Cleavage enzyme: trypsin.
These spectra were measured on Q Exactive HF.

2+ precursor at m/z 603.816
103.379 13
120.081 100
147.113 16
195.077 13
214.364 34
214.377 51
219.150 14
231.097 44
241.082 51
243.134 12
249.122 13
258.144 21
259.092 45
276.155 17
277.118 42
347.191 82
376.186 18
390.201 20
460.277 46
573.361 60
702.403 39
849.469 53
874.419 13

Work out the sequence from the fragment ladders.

Precursor: m/z 603.816; charge: 2+; neutral mass: 1205.617 Da.

The y ions, taken from the C-terminus, build up from water plus a proton (19.018):
y1 147.113: +128.095 = K
y2 276.155: +129.042 = E
y3 347.191: +71.036 = A
y4 460.277: +113.086 = L/I
y5 573.361: +113.084 = L/I
y6 702.403: +129.042 = E
y7 849.469: +147.066 = F
MH+ - last y ion: 357.16 = an open gap

Reading, N- to C-terminus: {357.16}FELLAEK (unresolved stretches are given as masses). L is written for L/I.

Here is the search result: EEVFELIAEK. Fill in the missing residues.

Gap 357.16 -> EEV (357.154)
The whole peptide comes to 1205.618 Da, against 1205.617 measured.

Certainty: almost certain
Fragment matches: imm. F (120.081), y1 (147.113), a2 (231.097), b2-18 (241.082), int. EL (243.134), int. FE-28 (249.122), y2-18 (258.144), b2 (259.092), y2 (276.155), int. FE (277.118), y3 (347.191), int. EVF (376.186), int. FEL (390.201), y4 (460.277), y5 (573.361), y6 (702.403), y7 (849.469)